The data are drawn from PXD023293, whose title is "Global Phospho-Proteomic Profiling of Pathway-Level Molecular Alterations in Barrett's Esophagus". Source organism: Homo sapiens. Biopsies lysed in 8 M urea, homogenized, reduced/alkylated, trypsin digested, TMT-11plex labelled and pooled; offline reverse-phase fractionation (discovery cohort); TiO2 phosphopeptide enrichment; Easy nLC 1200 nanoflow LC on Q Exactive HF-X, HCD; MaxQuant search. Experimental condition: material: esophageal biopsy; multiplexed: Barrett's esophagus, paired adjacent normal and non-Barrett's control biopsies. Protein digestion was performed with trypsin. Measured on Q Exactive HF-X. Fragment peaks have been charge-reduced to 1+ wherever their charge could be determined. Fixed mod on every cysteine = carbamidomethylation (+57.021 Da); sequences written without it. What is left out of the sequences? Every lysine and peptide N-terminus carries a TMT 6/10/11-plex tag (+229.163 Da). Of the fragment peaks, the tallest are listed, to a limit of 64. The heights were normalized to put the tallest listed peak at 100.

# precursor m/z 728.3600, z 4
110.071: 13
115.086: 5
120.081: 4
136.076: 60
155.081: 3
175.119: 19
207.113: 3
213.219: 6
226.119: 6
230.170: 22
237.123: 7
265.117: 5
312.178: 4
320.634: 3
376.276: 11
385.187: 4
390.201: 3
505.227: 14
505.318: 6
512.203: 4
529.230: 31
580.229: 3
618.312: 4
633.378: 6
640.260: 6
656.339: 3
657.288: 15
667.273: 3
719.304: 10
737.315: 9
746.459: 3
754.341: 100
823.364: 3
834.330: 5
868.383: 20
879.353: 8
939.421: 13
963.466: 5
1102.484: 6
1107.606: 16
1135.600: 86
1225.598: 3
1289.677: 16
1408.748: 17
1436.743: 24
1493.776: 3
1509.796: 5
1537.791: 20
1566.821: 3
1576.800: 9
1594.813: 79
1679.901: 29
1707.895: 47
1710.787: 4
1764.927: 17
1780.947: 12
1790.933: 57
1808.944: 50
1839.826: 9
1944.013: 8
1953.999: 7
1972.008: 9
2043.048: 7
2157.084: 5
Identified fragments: 175.12 -> y1 | 312.18 -> y2 | 529.23 -> y4 | 265.12 -> y4^2 | 657.29 -> y5 | 754.34 -> y6 | 868.38 -> y7 | 939.42 -> y8 | 1102.48 -> y9 | 390.20 -> b1 | 505.23 -> b2 | 618.31 -> b3 | 1135.60 -> b5 | 1289.68 -> b7 | 1436.74 -> b8 | 1537.79 -> b9 | 1594.81 -> b10 | 1707.90 -> b11 | 1808.94 -> b12 | 1972.01 -> b13 | 2043.05 -> b14 | 2157.08 -> b15 | 512.20 -> y4-NH3 | 640.26 -> y5-NH3 | 320.63 -> y5-NH3^2 | 737.32 -> y6-NH3 | 1576.80 -> b10-H2O | 1790.93 -> b12-H2O | 1954.00 -> b13-H2O | 1107.61 -> a5 | 1408.75 -> a8 | 1509.80 -> a9 | 1566.82 -> a10 | 1679.90 -> a11 | 1780.95 -> a12 | 1944.01 -> a13 | 155.08 -> internal PG | 226.12 -> internal PQ | 580.23 -> internal PQGCH | 110.07 -> immonium H | 120.08 -> immonium F | 136.08 -> immonium Y | 230.17 -> cleaved tag
Top hit: CDLCKPGFTGLTYANPQGCHR
Confidence in the match: near certain
Not ruled out: none in contention
PTMs: only the fixed ones; Chemical formula: C119[13C]8H198N34[15N]2O36S3; Theoretical neutral mass: 2909.4141 Da; Mass error: -1.1 ppm; Explained intensity: 88%; Bonds covered: 17 of 20; Source protein: Laminin subunit beta-3 (LAMB3, Q13751); Species: Homo sapiens; Order not shown by the fragments: C4-K5, P6-G7, G18-C19